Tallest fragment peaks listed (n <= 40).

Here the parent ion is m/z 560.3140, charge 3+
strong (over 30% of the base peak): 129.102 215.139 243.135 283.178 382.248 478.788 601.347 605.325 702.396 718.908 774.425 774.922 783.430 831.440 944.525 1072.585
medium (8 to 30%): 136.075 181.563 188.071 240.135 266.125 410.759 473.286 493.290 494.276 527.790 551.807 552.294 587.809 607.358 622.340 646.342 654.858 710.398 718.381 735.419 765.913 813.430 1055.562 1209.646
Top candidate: IEKVHQLETQNRAL 99%
Molecular formula: C72H123N23O23; Calculated mass: 1677.9162 Da; Error: +2.4 ppm; Matched intensity: 76%; Cleavages seen: 11 of 13; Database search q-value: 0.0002; Source protein: Alpha-internexin (INA, Q16352); Residues: 109-122; Taxon: Homo sapiens; Neutral mass: 1677.920 Da
Matched peaks: {"702.396": "y_6+", "831.440": "y_7+", "783.430": "y_13++", "944.525": "y_8+", "605.325": "y_10++", "718.908": "y_12++", "215.139": "a_2+", "1072.585": "y_9+", "774.922": "y_13-NH3++", "774.425": "b_13++", "601.347": "y_5+", "243.135": "b_2+", "735.419": "b_6+", "473.286": "y_4+", "1209.646": "y_10+", "710.398": "y_12-NH3++", "654.858": "y_11++", "813.430": "y_7-H2O+", "493.290": "internal-KVHQ", "1055.562": "y_9-NH3+", "607.358": "b_5+", "494.276": "internal-EKVH", "266.125": "internal-HQ", "527.790": "y_9-H2O++", "765.913": "b_13-NH3++", "646.342": "y_11-NH3++"}

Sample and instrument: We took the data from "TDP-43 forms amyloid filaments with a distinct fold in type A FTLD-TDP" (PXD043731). Biological source: Homo sapiens. Protease: chymotrypsin. Which instrument and fragmentation? Orbitrap Eclipse and HCD.